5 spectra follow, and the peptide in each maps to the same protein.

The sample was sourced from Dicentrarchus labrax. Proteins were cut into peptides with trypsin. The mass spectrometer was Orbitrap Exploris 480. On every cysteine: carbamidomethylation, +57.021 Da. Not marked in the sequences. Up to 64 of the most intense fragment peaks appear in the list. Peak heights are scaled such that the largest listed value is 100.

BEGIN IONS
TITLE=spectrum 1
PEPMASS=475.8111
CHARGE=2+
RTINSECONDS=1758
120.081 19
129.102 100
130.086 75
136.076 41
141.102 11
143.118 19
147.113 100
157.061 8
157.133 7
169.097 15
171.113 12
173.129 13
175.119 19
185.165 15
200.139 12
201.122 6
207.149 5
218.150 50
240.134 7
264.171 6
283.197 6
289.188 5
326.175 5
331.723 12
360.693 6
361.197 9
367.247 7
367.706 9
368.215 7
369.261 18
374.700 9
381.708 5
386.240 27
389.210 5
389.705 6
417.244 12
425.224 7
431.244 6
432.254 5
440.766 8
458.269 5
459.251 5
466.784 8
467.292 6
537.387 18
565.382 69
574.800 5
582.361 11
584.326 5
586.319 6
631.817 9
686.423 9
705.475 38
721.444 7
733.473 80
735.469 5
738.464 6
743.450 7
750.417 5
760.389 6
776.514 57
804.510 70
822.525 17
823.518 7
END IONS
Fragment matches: y(1)-H2O = 129.102, y(1)-NH3 = 130.086, int. PA-CO = 141.102, y(1) = 147.113, int. PA = 169.097, a(2) = 185.165, y(2)-H2O = 200.139, y(2)-NH3 = 201.122, y(2) = 218.150, int. PAA = 240.134, b(5)++ = 283.197, y(3) = 289.188, b(6)++ = 331.723, int. IRP = 367.247, b(3) = 369.261, y(4) = 386.240, a(5) = 537.387, b(5) = 565.382, y(6) = 582.361, a(7) = 705.475, b(7) = 733.473, y(7) = 738.464, a(8) = 776.514, b(8) = 804.510
Putative IDs: {"VIRPVPAAK": "99%"}

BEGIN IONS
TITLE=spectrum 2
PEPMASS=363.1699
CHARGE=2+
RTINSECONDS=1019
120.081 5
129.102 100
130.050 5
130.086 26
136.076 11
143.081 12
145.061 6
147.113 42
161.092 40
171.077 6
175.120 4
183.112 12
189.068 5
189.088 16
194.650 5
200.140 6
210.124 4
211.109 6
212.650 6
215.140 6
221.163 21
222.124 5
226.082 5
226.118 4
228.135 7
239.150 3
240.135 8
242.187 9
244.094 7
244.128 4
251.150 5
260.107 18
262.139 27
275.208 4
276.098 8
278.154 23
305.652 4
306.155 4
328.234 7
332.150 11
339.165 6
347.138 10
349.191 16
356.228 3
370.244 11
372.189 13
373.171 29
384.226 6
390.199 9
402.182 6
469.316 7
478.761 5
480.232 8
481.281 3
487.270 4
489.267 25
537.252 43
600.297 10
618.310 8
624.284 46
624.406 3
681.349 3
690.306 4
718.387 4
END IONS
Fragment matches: y(1)-H2O = 129.102, y(1)-NH3 = 130.086, y(1) = 147.113, a(2) = 161.092, b(2)-H2O = 171.077, b(2) = 189.088, int. GMA = 260.107, y(2) = 278.154, int. SGMA = 347.138, y(3) = 349.191, y(4) = 480.232, y(5) = 537.252, y(6) = 624.284
Putative IDs: {"TSGMAMK": "99%"}

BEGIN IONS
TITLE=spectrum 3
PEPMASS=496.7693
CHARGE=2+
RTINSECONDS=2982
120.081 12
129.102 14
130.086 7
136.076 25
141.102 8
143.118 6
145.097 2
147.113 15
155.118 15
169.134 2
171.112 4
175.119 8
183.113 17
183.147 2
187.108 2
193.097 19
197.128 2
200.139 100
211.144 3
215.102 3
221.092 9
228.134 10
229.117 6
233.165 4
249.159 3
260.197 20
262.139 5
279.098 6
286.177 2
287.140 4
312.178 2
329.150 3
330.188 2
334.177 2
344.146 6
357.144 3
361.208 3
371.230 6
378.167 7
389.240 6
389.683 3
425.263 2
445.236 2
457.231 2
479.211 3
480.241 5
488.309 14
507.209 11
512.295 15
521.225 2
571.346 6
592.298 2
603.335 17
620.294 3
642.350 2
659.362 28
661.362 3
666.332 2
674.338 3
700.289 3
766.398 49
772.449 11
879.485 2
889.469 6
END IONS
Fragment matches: imm(F) = 120.081, imm(Y) = 136.076, y(1) = 175.119, a(2) = 193.097, b(2) = 221.092, y(2) = 312.178, y(5)++ = 330.188, b(3) = 334.177, y(3) = 425.263, y(4) = 512.295, y(5) = 659.362, y(6) = 772.449
Putative IDs: {"GYIFSLHR": "99%"}

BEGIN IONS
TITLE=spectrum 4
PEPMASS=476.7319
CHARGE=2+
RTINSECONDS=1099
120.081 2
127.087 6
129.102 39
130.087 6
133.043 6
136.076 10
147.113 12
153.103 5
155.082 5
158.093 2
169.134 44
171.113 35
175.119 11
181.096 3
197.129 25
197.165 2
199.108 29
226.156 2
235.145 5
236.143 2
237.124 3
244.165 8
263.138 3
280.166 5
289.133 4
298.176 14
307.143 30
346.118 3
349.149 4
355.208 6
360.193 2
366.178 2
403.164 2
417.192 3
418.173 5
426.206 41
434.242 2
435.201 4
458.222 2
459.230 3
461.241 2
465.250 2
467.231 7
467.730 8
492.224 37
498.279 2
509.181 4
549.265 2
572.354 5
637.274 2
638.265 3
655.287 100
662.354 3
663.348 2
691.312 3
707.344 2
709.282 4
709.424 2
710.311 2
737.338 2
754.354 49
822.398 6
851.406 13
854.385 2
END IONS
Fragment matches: y(1)-H2O = 129.102, y(1)-NH3 = 130.087, imm(C(cam)) = 133.043, imm(Y) = 136.076, y(1) = 147.113, int. PV-CO = 169.134, a(2) = 171.113, b(2)-H2O = 181.096, int. PV = 197.129, b(2) = 199.108, int. VY-CO = 235.145, int. VY = 263.138, b(3)-H2O = 280.166, y(2)-H2O = 289.133, b(3) = 298.176, y(2) = 307.143, int. GQC = 346.118, int. YGQ = 349.149, int. PVY = 360.193, y(3)-H2O = 417.192, y(3)-NH3 = 418.173, y(7)++ = 426.206, y(3) = 435.201, b(4) = 461.241, precursor-H2O++ = 467.730, y(4) = 492.224, int. YGQC = 509.181, y(5)-NH3 = 638.265, y(5) = 655.287, y(6) = 754.354, y(7) = 851.406
Putative IDs: {"TPVYGQCK": "99%"}

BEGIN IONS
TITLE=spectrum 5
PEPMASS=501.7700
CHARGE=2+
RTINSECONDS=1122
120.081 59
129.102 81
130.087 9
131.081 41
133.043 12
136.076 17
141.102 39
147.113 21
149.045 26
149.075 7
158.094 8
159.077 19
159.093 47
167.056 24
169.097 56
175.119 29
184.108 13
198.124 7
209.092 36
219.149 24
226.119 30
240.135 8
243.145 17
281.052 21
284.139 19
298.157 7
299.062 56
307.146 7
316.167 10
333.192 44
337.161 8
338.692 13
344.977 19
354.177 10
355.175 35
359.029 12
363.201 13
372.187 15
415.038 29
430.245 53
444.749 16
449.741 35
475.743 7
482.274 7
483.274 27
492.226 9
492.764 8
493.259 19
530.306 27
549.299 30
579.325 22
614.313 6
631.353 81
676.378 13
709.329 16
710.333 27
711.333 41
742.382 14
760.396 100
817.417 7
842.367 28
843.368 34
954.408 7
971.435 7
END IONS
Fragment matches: y(1)-NH3 = 158.094, y(1) = 175.119, b(2)-NH3 = 226.119, b(2) = 243.145, b(3)-H2O = 354.177, b(3) = 372.187, y(8)++ = 444.749, precursor-H2O++ = 492.764, precursor-NH3++ = 493.259, y(5) = 530.306, y(6) = 631.353, y(7)-H2O = 742.382, y(7) = 760.396
Putative IDs: {"NKETGLANR": "99%"}

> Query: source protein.
Cystatin fetuin-B-type domain-containing protein (A0A8P4G3X5).

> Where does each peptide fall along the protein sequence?
GYIFSLHR (56-63), TPVYGQCK (109-116), VIRPVPAAK (136-144), NKETGLANR (175-183), TSGMAMK (193-199).

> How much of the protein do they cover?
The sequence coverage is 41 of 508 residues, equal to 8%.